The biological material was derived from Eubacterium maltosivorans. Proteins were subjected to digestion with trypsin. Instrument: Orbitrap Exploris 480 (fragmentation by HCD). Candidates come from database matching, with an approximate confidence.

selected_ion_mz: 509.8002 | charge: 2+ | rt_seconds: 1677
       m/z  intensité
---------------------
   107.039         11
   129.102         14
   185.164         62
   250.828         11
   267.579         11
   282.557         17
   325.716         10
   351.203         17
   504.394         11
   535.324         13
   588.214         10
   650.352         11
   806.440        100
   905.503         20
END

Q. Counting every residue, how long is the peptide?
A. It has 10 residues.

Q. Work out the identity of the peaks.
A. 351.203 is y3, 535.324 is y5, 650.352 is y6, 806.440 is y8, 905.503 is y9, 129.102 is y1-H2O, 185.164 is a2

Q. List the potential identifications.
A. LVGVDALGFK
Confidence: 99%

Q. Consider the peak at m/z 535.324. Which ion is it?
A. You are looking at y5 at m/z 535.324, which corresponds to the last 5 residues (ALGFK), charge 1+.

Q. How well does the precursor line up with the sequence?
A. Calculation gives m/z 509.8002, hence an error of 0.0 ppm.

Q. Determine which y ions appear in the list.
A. y3, y5, y6, y8 and y9.

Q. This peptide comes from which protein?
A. V-type ATP synthase alpha chain (atpA, A0A4P9CF48), residues 477 to 486.